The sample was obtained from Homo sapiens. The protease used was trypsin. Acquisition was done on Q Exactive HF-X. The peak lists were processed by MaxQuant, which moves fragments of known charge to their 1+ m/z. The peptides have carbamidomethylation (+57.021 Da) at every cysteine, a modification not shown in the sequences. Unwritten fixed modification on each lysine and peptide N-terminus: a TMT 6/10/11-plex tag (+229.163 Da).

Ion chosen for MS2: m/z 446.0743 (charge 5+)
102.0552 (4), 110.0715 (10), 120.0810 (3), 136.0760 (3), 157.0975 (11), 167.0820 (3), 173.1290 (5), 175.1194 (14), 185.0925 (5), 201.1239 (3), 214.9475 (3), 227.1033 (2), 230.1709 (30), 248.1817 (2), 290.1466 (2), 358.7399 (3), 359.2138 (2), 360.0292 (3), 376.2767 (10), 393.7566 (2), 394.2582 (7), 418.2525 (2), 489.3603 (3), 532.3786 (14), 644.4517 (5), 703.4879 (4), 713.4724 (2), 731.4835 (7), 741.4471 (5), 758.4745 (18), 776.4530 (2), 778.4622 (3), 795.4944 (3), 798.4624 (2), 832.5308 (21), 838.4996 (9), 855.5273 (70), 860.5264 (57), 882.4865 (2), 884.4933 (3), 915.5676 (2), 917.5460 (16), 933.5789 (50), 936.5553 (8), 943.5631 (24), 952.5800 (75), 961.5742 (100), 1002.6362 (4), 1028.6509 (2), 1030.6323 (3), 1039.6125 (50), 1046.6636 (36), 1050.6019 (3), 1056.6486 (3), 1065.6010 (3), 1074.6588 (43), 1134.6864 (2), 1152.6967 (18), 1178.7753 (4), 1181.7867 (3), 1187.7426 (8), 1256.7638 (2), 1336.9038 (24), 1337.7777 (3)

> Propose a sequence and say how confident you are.
- GKSETILSPPPEKR (firm)

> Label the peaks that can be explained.
* 102.06 = imm. E
* 157.10 = internal SP-CO
* 167.08 = internal SP-H2O
* 173.13 = internal LS-CO
* 175.12 = y1
* 185.09 = internal SP
* 201.12 = internal LS
* 227.10 = internal PE
* 230.17 = cleaved tag
* 532.38 = y2
* 644.45 = b2
* 703.49 = a3
* 713.47 = b3-H2O
* 731.48 = b3
* 741.45 = y4-NH3
* 758.47 = y4
* 832.53 = a4
* 838.50 = y5-NH3
* 855.53 = y5
* 860.53 = b4
* 933.58 = a5
* 943.56 = b5-H2O
* 952.58 = y6
* 961.57 = b5
* 1039.61 = y7
* 1046.66 = a6
* 1056.65 = b6-H2O
* 1074.66 = b6
* 1134.69 = y8-H2O
* 1152.70 = y8
* 1187.74 = b7
* 1256.76 = b8-H2O